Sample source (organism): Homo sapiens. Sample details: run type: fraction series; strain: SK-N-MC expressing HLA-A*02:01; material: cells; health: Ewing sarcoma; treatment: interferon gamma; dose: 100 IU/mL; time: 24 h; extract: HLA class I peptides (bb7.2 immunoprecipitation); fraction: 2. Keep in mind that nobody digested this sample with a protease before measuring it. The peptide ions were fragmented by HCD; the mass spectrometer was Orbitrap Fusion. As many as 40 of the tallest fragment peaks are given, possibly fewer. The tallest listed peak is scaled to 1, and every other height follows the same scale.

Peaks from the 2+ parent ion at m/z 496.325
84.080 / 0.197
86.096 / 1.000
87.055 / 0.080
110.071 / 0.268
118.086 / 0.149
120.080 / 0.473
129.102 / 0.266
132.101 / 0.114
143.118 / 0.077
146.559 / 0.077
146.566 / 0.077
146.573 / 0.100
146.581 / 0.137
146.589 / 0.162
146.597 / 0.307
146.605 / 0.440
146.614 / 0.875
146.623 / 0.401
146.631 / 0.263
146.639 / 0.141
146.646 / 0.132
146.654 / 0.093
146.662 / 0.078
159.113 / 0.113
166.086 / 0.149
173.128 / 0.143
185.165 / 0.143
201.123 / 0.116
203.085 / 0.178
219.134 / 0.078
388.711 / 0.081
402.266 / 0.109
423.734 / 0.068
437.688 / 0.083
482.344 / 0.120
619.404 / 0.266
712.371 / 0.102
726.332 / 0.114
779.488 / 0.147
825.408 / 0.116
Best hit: VLLRHIAGL
P(correct): 99%
Competing matches: none
Chemical formula: C46H82N14O10; Theoretical neutral mass: 990.6338 Da; Share of listed intensity explained: 27%; Backbone bonds with an ion: 5 of 8; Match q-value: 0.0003; Protein: S1 RNA-binding domain-containing protein 1 (SRBD1, Q8N5C6); Protein positions: 716-724; Neutral mass: 990.635 Da; Residues the ladder does not order: V1-L2, L3-R4, I6-A7
Fragment ions:
- 86.096: Imm-L/I
- 110.071: Imm-H
- 619.404: b(5)
- 779.488: y(7)
- 185.165: a(2)
- 482.344: b(4)
- 132.101: y(1)
- 402.266: b(7)²⁺